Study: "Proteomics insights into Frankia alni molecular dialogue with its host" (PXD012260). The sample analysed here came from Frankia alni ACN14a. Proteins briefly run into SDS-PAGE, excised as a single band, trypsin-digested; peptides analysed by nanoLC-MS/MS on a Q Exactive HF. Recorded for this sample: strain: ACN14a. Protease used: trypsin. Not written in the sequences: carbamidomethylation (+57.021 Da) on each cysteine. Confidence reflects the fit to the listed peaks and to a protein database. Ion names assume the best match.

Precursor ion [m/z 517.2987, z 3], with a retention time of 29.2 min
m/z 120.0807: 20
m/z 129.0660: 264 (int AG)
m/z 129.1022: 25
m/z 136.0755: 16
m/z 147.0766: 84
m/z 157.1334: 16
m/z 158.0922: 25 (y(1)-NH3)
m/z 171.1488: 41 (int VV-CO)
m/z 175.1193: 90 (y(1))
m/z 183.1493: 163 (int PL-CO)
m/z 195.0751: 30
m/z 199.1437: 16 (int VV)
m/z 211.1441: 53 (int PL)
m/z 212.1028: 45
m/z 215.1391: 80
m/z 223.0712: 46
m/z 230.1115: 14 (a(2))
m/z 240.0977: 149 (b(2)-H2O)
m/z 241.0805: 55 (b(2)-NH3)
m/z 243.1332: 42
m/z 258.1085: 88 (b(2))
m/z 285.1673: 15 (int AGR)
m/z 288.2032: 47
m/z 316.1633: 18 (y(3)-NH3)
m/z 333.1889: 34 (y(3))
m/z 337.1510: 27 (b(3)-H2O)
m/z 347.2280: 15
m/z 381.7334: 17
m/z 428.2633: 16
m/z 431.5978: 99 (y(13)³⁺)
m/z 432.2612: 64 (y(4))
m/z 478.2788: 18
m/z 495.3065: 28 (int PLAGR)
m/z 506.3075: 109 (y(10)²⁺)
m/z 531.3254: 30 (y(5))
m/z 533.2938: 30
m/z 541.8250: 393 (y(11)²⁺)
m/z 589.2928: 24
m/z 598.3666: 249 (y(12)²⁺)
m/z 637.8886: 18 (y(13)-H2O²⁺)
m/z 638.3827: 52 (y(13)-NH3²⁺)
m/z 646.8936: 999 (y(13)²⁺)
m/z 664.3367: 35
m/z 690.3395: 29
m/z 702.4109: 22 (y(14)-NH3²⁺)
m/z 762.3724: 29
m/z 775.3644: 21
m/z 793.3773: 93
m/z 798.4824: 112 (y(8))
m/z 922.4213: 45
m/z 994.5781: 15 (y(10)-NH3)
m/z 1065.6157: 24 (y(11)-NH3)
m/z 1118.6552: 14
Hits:
1. EQPLAGRPAVVVSAR (99%)
Molecular formula: C67H116N22O20 | Error: +0.4 ppm | Cleavages seen: 9 of 14 | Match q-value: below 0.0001 | Protein: FMN dependent NADH:quinone oxidoreductase (azoR, Q0RN11) | Neutral mass: 1548.874 Da